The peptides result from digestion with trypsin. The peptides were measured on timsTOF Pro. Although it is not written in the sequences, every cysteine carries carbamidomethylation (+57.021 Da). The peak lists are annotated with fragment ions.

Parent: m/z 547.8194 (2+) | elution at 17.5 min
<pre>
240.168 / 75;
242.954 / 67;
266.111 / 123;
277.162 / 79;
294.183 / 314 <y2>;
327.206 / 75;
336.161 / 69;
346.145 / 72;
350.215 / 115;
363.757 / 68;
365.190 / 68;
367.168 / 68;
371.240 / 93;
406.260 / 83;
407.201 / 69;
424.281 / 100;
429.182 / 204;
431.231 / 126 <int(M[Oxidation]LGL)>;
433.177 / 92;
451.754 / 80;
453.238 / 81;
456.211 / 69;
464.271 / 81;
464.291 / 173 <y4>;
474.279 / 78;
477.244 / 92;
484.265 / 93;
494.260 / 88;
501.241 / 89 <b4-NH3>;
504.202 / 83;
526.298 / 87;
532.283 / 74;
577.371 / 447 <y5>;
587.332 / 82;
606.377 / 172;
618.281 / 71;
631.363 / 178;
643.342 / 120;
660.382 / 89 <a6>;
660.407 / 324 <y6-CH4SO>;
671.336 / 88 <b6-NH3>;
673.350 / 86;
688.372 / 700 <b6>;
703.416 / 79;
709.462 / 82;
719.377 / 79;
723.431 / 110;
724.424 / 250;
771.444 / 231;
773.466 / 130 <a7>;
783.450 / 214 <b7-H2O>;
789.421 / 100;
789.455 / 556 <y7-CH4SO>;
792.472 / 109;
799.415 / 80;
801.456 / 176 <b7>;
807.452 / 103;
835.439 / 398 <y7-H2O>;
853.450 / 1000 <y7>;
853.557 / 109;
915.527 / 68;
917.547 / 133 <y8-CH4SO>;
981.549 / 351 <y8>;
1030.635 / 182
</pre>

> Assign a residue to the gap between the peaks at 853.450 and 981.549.
Taking the difference yields 128.099, in agreement with lysine (K), residue mass 128.095.

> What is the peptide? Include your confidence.
LKEM[Oxidation]LGLFK - confident

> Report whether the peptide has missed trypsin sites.
1, C-terminal to K2.

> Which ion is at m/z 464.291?
It is y4 at m/z 464.291: the last 4 residues (GLFK), charge 1+.